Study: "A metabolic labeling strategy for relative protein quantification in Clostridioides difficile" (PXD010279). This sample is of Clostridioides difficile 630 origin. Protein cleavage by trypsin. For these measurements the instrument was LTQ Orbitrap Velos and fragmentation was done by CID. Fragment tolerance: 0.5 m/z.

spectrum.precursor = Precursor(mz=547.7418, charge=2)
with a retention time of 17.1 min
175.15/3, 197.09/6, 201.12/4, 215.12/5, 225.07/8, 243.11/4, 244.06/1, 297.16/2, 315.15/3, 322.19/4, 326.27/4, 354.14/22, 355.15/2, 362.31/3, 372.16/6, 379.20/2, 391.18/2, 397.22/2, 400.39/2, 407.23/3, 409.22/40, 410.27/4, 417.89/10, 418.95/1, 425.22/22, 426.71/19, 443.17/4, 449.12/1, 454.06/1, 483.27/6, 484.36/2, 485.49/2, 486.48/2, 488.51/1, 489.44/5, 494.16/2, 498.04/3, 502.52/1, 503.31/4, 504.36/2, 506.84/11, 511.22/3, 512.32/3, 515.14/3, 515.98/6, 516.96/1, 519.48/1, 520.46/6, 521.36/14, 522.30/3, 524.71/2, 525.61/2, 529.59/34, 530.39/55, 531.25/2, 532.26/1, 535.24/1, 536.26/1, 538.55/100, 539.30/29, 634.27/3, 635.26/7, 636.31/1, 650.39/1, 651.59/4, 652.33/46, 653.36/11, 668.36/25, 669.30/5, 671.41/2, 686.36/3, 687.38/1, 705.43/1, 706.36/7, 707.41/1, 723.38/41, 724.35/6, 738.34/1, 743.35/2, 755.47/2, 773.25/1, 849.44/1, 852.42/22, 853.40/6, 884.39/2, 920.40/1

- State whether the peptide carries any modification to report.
  Yes. To report: oxidation on M8.

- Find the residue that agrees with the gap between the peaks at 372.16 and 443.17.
  Peak-to-peak difference 71.01; matches alanine (A), residue mass 71.04.

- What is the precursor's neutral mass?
  Computed: 1093.469 Da. Method: (m/z − 1.00728) × 2.

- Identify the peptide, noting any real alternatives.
  ELEANESM[+15.9949]R
Confidence in the match: 99%
Competing matches: none

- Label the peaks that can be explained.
  175.15 y1 | 322.19 y2 | 409.22 y3 | 652.33 y5 | 723.38 y6 | 362.31 y6^2 | 852.42 y7 | 426.71 y7^2 | 483.27 y8^2 | 243.11 b2 | 372.16 b3 | 443.17 b4 | 686.36 b6 | 634.27 y5-18 | 635.26 y5-17 | 706.36 y6-17 | 417.89 y7-18^2 | 225.07 b2-18 | 354.14 b3-18 | 425.22 b4-18 | 668.36 b6-18 | 215.12 a2 | 538.55 p-18^2 | 355.15 b3-18 13C | 410.27 y3 13C | 636.31 y5-17 13C | 653.36 y5 13C | 687.38 b6 13C | 707.41 y6-17 13C | 724.35 y6 13C | 853.40 y7 13C

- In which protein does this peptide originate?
  Cobyrinate a,c-diamide synthase (cobB, Q180T2), residues 310 to 318.